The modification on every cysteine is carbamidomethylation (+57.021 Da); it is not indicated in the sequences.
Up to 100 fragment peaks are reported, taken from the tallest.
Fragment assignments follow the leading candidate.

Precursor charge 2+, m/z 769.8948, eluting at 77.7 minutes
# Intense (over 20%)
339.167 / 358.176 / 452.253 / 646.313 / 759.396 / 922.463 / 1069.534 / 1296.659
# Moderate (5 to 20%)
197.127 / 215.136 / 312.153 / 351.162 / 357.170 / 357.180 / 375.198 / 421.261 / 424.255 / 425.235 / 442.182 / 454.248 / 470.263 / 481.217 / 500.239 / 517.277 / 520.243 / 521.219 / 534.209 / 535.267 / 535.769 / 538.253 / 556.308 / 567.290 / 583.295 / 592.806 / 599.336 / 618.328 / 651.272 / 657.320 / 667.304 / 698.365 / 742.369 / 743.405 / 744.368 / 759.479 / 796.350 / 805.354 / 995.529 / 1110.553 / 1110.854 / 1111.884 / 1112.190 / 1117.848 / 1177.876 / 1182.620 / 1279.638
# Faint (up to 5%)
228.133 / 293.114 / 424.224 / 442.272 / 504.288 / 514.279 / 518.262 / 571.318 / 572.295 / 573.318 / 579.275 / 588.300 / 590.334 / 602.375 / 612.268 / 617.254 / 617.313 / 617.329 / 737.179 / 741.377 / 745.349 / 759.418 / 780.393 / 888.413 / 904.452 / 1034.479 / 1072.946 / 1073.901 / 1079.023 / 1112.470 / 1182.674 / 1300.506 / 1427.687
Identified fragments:
- 215.136: a_2+
- 228.133: IN internal
- 339.167: b_3-H2O+
- 357.180: b_3+
- 424.224: LFY internal
- 452.253: b_4-H2O+
- 470.263: b_4+
- 500.239: y_4-NH3+
- 517.277: y_4+
- 535.267: y_8++
- 535.769: y_8++ M+1
- 583.295: y_9-NH3++
- 617.329: b_5+
- 646.313: y_5+
- 741.377: y_6-H2O+
- 742.369: y_6-NH3+
- 759.396: y_6+
- 780.393: b_6+
- 904.452: y_7-H2O+
- 922.463: y_7+
- 1069.534: y_8+
- 1182.620: y_9+
- 1279.638: y_10-NH3+
- 1296.659: y_10+
Proposed peptide: EINLFYIEDNLR 0.99
Elemental formula: C70H107N17O22
Error: -1.7 ppm
Intensity explained: 57%
Cleavages seen: 7 of 11
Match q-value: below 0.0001
Protein match: Putative cysteine ligase BshC (bshC, A5F9Z4)
Location: 274-285
Precursor neutral mass: 1537.775 Da

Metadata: The analysed material came from Flavobacterium johnsoniae. Experimental condition: medium: CYE medium. Proteins were subjected to digestion with trypsin. Instrument | timsTOF Pro.